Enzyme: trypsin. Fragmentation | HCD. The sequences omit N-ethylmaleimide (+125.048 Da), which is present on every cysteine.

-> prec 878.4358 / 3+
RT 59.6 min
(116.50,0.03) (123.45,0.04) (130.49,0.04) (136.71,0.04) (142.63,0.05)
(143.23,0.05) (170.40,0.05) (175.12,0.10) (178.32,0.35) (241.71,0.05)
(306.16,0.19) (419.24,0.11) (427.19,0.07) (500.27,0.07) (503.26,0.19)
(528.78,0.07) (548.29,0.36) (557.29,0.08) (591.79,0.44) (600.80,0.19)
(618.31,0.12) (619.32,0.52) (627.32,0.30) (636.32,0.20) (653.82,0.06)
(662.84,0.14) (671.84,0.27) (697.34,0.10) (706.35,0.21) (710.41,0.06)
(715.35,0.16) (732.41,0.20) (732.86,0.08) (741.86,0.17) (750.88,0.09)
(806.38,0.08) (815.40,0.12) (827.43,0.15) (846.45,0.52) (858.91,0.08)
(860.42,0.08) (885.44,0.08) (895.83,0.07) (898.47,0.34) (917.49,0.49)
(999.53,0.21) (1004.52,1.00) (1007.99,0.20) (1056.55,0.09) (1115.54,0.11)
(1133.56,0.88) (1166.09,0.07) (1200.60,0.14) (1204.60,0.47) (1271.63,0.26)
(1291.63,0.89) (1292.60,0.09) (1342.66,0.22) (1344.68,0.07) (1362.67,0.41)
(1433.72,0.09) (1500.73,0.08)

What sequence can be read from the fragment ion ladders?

The precursor sits at m/z 878.4358 with charge 3+, so the neutral mass is 2632.286 Da.

y series, C-terminal residue first, counted from water plus a proton (19.018):
y1 175.12: +156.10 = R
y2 306.16: +131.04 = M
y3 419.24: +113.08 = L/I
y4 548.29: +129.05 = E
y5 619.32: +71.03 = A
y6 732.41: +113.09 = L/I
y7 846.45: +114.04 = N
y8 917.49: +71.04 = A
y9 1004.52: +87.03 = S
y10 1133.56: +129.04 = E
y11 1204.60: +71.04 = A
y12 1291.63: +87.03 = S
y13 1362.67: +71.04 = A
y14 1433.72: +71.05 = A
From the last y ion to the intact peptide (MH+): 1199.57 = an unassigned stretch

From the N-terminus, the b series, with one proton (1.007) as its origin:
b? 503.26: +502.25 = an unassigned stretch
b? 827.43: +324.17 = an unassigned stretch
b? 898.47: +71.04 = A
b? 999.53: +101.06 = T
b? 1056.55: +57.02 = G
b? 1200.60: +144.05 = a gap that could be G + S
b? 1271.63: +71.03 = A
b? 1342.66: +71.03 = A
b? 1500.73: +158.07 = a gap that could be A + S, or G + T

What the steps support is <gap 502.25><gap 324.17>ATG<gap 144.05>AASAESANLAELMR; they leave the rest open. L stands for leucine or isoleucine, which have the same mass.

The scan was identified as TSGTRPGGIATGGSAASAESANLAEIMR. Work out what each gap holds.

Gap 502.25 -> TSGTR (502.250)
Gap 324.17 -> PGGI (324.180)
Gap 144.05 -> GS (144.053)
Total: 2632.287 Da calculated, 2632.286 Da from the precursor.

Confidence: 99%
Labelled peaks:
m/z 1004.52: y9
m/z 1291.63: y12
m/z 1133.56: y10
m/z 846.45: y7
m/z 619.32: y5
m/z 917.49: y8
m/z 1204.60: y11
m/z 591.79: b14-H2O++
m/z 1362.67: y13
m/z 548.29: y4
m/z 898.47: b10
m/z 627.32: b15-H2O++
m/z 671.84: b16++
m/z 1271.63: b15
m/z 1342.66: b16
m/z 999.53: b11
m/z 706.35: b17-H2O++
m/z 636.32: b15++
m/z 732.41: y6
m/z 1007.99: b23++
m/z 306.16: y2
m/z 503.26: b5
m/z 600.80: b14++
m/z 741.86: b18-H2O++
m/z 715.35: b17++
m/z 827.43: b9
m/z 1200.60: b14
m/z 662.84: b16-H2O++
m/z 815.40: b19++
m/z 419.24: y3
m/z 1115.54: y10-H2O
m/z 175.12: y1
m/z 1056.55: b12
m/z 1433.72: y14
m/z 750.88: b18++
m/z 557.29: b13++
m/z 1500.73: b18
m/z 858.91: b20++
m/z 806.38: b19-H2O++
m/z 500.27: b11++
m/z 528.78: b12++